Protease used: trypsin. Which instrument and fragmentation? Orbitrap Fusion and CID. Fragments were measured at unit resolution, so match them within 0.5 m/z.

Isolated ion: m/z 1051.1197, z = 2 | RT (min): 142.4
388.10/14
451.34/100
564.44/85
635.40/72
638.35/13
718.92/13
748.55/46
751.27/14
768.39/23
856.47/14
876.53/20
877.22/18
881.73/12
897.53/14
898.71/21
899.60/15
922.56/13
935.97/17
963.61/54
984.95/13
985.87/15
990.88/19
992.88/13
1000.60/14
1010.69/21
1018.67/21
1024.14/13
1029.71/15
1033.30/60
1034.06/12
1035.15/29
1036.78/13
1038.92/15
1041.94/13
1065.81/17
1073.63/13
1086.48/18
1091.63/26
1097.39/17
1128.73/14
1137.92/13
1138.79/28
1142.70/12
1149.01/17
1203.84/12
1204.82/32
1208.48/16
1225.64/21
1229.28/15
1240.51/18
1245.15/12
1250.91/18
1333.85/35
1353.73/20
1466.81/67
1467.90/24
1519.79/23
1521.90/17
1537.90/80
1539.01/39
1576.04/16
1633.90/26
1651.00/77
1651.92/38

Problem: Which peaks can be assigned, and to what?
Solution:
451.34  y1
564.44  y2
635.40  y3
748.55  y4
876.53  y5
963.61  y6
1091.63  y7
1204.82  y8
1333.85  y9
1576.04  y11
768.39  b7
897.53  b8
1010.69  b9
1225.64  b11
1353.73  b12
1466.81  b13
1537.90  b14
1651.00  b15
638.35  b6-NH3
1519.79  b14-H2O
1633.90  b15-NH3
1467.90  b13 isotope
1539.01  b14 isotope
1651.92  b15 isotope

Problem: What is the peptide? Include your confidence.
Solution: NVQALEIELQSQLALK[+304.2071] - 99%